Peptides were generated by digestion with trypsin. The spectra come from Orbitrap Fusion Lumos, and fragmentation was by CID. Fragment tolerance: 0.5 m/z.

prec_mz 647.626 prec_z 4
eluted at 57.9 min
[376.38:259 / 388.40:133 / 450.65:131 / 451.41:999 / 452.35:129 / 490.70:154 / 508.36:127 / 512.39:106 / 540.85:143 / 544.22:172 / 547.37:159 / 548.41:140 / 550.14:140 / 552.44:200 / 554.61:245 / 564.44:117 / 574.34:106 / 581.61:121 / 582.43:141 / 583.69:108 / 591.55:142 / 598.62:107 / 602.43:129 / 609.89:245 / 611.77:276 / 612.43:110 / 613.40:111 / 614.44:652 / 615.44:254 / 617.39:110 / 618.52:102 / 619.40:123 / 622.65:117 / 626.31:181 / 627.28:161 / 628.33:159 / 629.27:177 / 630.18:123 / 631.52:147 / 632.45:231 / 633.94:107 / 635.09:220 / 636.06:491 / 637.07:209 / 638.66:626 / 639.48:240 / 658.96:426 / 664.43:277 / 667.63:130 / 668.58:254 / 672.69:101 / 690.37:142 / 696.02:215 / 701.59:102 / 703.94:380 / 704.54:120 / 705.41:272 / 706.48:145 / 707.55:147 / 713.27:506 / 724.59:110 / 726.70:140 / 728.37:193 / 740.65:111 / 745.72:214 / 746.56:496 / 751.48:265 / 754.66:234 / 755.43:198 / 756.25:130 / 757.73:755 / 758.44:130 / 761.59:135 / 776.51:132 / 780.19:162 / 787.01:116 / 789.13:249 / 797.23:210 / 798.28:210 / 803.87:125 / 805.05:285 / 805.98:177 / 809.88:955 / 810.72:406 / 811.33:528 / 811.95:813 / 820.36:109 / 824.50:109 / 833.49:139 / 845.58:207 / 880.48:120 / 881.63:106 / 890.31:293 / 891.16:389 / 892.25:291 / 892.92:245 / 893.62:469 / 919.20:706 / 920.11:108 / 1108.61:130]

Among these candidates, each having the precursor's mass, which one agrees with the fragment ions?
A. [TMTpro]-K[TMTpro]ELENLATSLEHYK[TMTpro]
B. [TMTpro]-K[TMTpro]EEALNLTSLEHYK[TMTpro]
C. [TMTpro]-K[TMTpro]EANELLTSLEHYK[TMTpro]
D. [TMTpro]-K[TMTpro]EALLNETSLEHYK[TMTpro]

A ([TMTpro]-K[TMTpro]ELENLATSLEHYK[TMTpro]).

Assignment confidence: near certain
Marked peaks: y1 451.41 | y2 614.44 | y3 751.48 | y4 880.48 | y7(2+) 591.55 | y10(2+) 740.65 | y11(2+) 805.05 | b4 1108.61 | b7(2+) 703.94 | b8(2+) 754.66 | b11(2+) 919.20 | b12(3+) 658.96 | b13(3+) 713.27 | y1 M+1 452.35 | y2 M+1 615.44